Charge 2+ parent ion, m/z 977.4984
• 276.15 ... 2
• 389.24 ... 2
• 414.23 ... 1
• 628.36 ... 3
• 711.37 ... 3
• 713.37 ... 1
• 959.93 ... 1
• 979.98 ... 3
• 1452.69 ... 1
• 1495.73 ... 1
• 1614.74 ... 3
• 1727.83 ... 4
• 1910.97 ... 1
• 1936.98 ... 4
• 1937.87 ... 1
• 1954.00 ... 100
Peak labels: 276.15: y2, 389.24: y3, 628.36: y6, 1614.74: y16, 1727.83: y17, 711.37: b6, 1954.00: parent
Ranked matches:
1) LLLFSDGNSQGATPAAIEK with a sodium ion in place of a proton (+21.982 Da) (unlocalised) - 40%
Neutral mass: 1952.982 Da

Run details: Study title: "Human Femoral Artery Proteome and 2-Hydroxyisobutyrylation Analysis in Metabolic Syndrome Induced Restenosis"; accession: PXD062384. The sample was sourced from Homo sapiens. The proteins were cleaved with trypsin. Spectra from timsTOF Pro. The peak lists were processed by MaxQuant, which moves fragments of known charge to their 1+ m/z.